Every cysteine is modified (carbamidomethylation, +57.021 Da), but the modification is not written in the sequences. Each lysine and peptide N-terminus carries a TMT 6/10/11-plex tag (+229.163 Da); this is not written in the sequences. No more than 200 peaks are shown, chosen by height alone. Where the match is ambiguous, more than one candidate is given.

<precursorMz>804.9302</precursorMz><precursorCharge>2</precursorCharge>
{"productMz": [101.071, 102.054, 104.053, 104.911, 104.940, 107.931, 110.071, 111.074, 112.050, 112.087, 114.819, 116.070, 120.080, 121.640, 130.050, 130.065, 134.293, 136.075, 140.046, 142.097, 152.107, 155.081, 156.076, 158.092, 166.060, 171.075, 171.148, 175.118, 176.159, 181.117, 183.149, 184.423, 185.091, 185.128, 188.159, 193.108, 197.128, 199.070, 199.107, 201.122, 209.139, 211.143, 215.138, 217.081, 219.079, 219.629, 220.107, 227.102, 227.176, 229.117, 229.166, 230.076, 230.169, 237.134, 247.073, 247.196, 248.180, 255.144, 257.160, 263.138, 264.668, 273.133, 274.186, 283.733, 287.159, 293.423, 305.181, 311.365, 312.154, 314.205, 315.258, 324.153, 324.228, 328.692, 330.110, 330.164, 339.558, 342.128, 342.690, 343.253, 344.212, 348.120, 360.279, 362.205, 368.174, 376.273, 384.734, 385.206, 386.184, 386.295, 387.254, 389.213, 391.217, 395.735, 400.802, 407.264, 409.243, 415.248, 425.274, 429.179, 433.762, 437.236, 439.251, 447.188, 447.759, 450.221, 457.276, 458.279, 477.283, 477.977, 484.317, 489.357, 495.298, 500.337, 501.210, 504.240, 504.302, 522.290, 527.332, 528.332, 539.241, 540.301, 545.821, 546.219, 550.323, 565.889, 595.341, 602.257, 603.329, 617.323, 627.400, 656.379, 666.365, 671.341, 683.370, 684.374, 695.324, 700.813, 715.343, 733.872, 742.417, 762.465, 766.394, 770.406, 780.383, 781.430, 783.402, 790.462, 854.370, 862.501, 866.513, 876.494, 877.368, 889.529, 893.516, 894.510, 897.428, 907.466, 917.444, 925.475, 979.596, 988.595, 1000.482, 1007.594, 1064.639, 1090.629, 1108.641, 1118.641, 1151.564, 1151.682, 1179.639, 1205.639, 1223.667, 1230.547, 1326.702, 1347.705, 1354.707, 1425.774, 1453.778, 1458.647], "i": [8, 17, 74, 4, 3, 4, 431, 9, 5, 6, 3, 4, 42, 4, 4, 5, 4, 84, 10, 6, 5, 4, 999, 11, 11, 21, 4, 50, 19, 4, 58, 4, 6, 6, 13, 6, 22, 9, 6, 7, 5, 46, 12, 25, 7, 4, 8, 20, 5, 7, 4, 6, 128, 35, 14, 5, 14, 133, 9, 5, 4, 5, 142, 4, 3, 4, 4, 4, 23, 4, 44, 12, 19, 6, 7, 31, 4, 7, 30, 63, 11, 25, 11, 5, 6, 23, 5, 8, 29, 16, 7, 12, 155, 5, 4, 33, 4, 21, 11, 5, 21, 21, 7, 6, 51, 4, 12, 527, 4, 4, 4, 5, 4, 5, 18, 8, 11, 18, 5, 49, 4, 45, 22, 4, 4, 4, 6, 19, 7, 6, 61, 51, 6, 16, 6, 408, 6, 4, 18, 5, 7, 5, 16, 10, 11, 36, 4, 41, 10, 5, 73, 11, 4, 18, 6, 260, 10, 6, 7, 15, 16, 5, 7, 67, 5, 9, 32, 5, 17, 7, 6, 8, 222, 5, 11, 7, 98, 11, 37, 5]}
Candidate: LDPEPILTDMVH
Reliability: 99%
Modified residues: only the fixed ones; Calculated mass: 1607.8432 Da; Precursor error: +1.7 ppm; Intensity explained: 74%; From protein: Mitochondrial-processing peptidase subunit alpha (NEMVEDRAFT_v1g11103, A7SBN5); Observed mass: 1607.846 Da
Fragment ions: y(1) (156.076) | b(2) (458.279) | immonium H (110.071) | b(4) (684.374) | b(6) (894.510) | b(9) (1223.667) | y(2) (255.144) | intact tag (230.169) | b(10) (1354.707) | immonium M (104.053) | a(6) (866.513) | b(7) (1007.594) | b(1) (343.253) | internal-PI-CO (183.149) | a(4) (656.379) | internal-PI (211.143) | internal-PILTD (540.301) | a(1) (315.258) | b(11) (1453.778) | b(5) (781.430) | y(2)-H2O (237.134) | b(8) (1108.641) | internal-LTD (330.164) | y(3) (386.184) | internal-TD (217.081) | internal-TDM (348.120) | internal-LTD-H2O (312.154) | internal-LT-H2O (197.128) | internal-PEPI (437.236) | internal-PE (227.102) | internal-PIL (324.228) | y(5) (602.257) | y(4) (501.210) | y(6) (715.343) | immonium E (102.054) | y(10) (1151.564) | internal-PILTDM (671.341) | a(7) (979.596) | y(8) (925.475) | internal-DM (247.073) | internal-LT (215.138) | internal-PEP (324.153) | internal-PILT (425.274) | a(11) (1425.774) | b(6)-H2O (876.494) | immonium H+i (111.074) | b(8)-H2O (1090.629) | internal-TD-H2O (199.070) | internal-DM-CO (219.079) | internal-TDM-H2O (330.110) | internal-DPE (342.128) | y(8)-H2O (907.466) | b(4)-H2O (666.365) | internal-PE-CO (199.107) | internal-TDMV (447.188) | y(3)-H2O (368.174) | a(3) (527.332) | internal-IL (227.176) | internal-PEPIL (550.323)

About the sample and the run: The material is from Nematostella vectensis. Cleaved with trypsin. The measurements were made on Q Exactive.